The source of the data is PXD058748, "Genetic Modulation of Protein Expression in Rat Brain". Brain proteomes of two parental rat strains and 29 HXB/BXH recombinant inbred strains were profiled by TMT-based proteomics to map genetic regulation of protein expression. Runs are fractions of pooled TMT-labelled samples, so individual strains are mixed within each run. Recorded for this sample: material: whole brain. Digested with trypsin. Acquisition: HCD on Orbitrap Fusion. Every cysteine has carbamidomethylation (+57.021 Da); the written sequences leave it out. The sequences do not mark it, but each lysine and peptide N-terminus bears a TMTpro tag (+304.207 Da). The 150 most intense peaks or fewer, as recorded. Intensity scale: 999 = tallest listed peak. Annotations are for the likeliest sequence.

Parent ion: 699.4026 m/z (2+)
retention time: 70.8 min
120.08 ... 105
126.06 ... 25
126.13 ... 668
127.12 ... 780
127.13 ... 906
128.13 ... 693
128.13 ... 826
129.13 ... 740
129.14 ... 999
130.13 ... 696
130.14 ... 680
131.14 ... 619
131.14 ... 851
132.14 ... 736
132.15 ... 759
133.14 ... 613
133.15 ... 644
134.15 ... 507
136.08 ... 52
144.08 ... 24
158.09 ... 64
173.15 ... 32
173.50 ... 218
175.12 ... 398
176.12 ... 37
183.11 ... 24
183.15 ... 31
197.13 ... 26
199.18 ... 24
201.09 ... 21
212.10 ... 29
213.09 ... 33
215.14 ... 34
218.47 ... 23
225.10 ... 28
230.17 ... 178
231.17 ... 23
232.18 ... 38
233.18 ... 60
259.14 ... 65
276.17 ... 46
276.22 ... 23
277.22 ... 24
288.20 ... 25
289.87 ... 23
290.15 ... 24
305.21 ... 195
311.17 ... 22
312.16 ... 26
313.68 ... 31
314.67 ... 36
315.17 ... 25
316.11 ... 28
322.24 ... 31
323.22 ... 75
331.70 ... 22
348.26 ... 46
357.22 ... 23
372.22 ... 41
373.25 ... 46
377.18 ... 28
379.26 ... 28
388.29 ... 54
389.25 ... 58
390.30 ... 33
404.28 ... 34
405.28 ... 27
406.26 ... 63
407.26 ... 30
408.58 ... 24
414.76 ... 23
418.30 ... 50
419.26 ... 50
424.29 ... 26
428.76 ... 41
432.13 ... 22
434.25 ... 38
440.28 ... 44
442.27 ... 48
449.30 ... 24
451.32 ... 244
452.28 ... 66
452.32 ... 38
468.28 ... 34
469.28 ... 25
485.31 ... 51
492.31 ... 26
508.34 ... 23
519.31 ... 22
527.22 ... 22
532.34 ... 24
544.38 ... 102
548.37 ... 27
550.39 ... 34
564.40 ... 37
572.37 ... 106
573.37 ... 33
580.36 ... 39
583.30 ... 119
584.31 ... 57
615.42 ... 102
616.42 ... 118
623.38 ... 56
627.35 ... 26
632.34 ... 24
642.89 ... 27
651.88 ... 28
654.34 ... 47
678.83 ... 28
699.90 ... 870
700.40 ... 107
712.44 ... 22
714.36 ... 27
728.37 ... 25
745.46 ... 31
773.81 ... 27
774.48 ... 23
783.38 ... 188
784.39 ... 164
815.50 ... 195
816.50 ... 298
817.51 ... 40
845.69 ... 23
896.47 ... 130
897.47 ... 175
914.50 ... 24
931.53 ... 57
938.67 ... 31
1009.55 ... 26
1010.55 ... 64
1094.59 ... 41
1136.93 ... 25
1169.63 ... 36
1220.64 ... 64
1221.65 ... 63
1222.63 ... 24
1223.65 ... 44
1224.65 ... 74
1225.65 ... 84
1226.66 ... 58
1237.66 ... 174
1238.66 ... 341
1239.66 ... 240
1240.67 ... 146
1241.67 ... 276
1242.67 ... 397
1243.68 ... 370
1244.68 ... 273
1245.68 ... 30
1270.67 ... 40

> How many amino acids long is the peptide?
9 residues in total.

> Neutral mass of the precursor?
First m/z − 1.00728, then × 2: 1396.791 Da.

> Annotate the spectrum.
175.12 y(1)+, 276.17 y(2)+, 389.25 y(3)+, 615.42 y(5)+, 815.50 y(7)+, 468.28 b(1)+, 583.30 b(2)+, 654.34 b(3)+, 783.38 b(4)+, 896.47 b(5)+, 1009.55 b(6)+, 158.09 y(1)-NH3+, 259.14 y(2)-NH3+, 372.22 y(3)-NH3+, 485.31 y(4)-NH3+, 440.28 a(1)+, 316.11 int DAE, 136.08 imm. Y, 305.21 whole tag, 126.13 tag reporter, 127.12 tag reporter, 127.13 tag reporter, 128.13 tag reporter, 128.13 tag reporter, 129.13 tag reporter, 129.14 tag reporter, 130.13 tag reporter, 130.14 tag reporter, 131.14 tag reporter, 131.14 tag reporter, 132.14 tag reporter, 132.15 tag reporter, 133.14 tag reporter, 133.15 tag reporter, 134.15 tag reporter, 176.12 y(1)+ 13C, 584.31 b(2)+ 13C, 784.39 b(4)+ 13C

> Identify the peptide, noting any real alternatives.
1. YDAEILLTR [confident]

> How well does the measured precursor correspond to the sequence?
Calculated m/z 699.4016 implies an error of +1.4 ppm.

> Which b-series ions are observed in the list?
b1, b2, b3, b4, b5 and b6.